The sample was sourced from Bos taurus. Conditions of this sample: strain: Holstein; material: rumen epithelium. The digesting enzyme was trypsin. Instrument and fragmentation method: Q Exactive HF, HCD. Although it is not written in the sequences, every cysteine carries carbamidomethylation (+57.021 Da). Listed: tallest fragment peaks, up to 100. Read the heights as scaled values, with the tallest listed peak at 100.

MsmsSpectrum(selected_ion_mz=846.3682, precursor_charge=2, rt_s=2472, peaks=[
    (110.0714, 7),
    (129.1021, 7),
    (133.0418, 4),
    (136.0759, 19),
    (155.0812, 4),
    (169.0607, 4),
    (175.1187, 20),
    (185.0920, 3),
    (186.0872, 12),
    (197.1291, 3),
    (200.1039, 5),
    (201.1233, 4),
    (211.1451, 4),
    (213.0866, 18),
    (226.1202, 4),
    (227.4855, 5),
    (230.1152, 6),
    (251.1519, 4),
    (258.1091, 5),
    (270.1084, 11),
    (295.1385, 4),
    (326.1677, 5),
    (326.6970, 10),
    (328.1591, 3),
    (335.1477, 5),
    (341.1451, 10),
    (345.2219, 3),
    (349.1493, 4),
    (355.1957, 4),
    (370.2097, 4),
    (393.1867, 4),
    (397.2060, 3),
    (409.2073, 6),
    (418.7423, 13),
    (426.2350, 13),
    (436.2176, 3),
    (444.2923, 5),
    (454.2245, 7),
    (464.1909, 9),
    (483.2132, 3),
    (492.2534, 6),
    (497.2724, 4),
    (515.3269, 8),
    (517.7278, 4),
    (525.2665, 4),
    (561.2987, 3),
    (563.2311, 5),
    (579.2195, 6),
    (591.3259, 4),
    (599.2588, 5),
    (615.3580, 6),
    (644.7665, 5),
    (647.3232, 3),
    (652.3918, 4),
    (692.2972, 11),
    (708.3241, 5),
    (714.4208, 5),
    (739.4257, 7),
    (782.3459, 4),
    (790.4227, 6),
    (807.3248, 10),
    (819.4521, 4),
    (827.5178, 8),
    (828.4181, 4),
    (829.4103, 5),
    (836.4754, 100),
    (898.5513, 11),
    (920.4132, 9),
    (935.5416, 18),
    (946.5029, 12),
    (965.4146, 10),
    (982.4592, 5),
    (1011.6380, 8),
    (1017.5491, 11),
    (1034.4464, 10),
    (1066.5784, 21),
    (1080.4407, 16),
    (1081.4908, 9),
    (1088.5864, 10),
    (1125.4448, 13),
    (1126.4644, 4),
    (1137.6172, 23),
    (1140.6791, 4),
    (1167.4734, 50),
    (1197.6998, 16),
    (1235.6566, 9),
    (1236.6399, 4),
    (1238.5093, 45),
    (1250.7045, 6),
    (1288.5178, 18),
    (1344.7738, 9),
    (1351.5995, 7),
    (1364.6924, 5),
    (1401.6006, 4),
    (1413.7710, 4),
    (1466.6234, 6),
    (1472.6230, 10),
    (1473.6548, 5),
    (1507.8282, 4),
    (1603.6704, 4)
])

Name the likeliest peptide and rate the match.
AGPDLASCLDIDECR
Probability: 99%
Other possibilities: nothing close

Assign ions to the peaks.
mz,ion
175.1187,y1
335.1477,y2
464.1909,y3
579.2195,y4
692.2972,y5
807.3248,y6
920.4132,y7
1080.4407,y8
1167.4734,y9
1238.5093,y10
1351.5995,y11
1466.6234,y12
782.3459,y13(2+)
226.1202,b3
341.1451,b4
454.2245,b5
525.2665,b6
1603.6704,y14-NH3
436.2176,b5-H2O
426.2350,a5
497.2724,a6
270.1084,int GPD
326.1677,int PDL
397.2060,int PDLA
133.0418,imm(C(cam))

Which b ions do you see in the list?
b3, b4, b5 and b6.